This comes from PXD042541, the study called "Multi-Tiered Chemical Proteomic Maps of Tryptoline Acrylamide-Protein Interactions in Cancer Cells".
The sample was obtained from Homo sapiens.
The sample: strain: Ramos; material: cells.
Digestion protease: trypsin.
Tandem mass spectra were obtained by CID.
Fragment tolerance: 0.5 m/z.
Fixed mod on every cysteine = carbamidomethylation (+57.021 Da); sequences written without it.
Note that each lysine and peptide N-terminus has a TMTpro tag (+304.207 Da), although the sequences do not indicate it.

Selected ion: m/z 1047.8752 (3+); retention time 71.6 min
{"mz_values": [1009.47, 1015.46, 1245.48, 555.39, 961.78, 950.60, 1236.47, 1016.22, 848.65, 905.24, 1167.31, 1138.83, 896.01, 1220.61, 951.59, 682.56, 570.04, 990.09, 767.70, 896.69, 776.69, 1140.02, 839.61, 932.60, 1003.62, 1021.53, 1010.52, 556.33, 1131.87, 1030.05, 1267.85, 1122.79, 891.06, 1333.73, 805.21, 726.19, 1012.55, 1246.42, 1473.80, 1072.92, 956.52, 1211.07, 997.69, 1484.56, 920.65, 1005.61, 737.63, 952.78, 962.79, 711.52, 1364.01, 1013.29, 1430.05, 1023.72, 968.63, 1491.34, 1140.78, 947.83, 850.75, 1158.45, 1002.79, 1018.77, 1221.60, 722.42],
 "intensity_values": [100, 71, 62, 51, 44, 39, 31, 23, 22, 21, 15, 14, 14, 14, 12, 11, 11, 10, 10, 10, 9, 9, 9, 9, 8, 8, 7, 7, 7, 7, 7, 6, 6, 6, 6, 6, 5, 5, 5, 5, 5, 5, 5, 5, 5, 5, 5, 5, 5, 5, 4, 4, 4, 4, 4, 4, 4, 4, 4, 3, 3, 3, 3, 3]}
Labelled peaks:
555.39	y5
556.33	y5 M+1
570.04	b4++
682.56	b6++
711.52	y7-H3PO4
722.42	y6
726.19	b7++
737.63	b1
767.70	y15++
776.69	b8++
805.21	b9++
848.65	b10++
850.75	b2
905.24	b11++ or y19-H3PO4++
950.60	y10-H3PO4
961.78	b12++
990.09	b13++
1002.79	y20++
1015.46	precursor-H3PO4+++
1131.87	b16++
1138.83	b4
1140.02	b4 M+1
1167.31	b17++
1220.61	y12
1221.60	y12 M+1
1245.48	b19-H3PO4++
1364.01	b6
1484.56	b23++
Match: KLCQPQSTGSLLGDPAASS(+79.97)PPGER
Probability correct: 95%
Other contenders: none
Modifications: phosphorylation on S19; Error: +6.8 ppm; Source protein: RNA polymerase II elongation factor ELL (ELL, P55199); Protein positions: 291-314; Neutral mass: 3140.604 Da